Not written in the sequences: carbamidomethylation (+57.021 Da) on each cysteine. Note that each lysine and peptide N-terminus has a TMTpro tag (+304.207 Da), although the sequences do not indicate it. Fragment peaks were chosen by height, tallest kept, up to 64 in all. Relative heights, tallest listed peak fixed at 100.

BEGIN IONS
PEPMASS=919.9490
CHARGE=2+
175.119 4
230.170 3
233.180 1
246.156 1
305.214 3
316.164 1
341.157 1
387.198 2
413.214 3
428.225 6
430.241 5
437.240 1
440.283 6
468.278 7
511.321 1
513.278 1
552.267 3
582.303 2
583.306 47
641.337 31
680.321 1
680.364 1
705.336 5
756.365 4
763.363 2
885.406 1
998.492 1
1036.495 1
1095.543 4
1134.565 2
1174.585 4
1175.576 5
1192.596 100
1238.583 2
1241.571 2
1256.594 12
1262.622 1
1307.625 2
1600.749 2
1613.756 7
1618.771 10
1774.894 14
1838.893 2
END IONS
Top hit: YDPPLEDGAM[Oxidation]PSAR, firm
Chemical formula: C73[13C]7H124N18[15N]2O27S | Calculated mass: 1837.8841 Da | Error: -0.4 ppm | Cleavages seen: 8 of 13 | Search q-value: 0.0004 | Protein: F-actin-capping protein subunit beta (CAPZB, P47756) | Location: 79-92 | Stretches of unproven order: P4-D7, G8-A9, P11-S12
Fragment matches: y1 at 175.12, y2 at 246.16, y4 at 430.24, y7 at 705.34, y12 at 1256.59, b1 at 468.28, b2 at 583.31, b3 at 680.36, b7 at 1134.57, b9 at 1262.62, y3-NH3 at 316.16, y4-NH3 at 413.21, y5-CH4SO at 513.28, y7-CH4SO at 641.34, y8-CH4SO at 756.37, y9-CH4SO at 885.41, y10-CH4SO at 998.49, y11-CH4SO at 1095.54, y12-CH4SO at 1192.60, y12-H2O at 1238.58, y13-CH4SO at 1307.63, a1 at 440.28, precursor at 1838.89, int(PPLE) at 437.24, int(PPLED) at 552.27, whole tag at 305.21

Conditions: The sample under study is from Homo sapiens. Protease for the digest: trypsin. MS used: Q Exactive HF-X. The software merged each recognised isotope cluster into one peak at charge 1.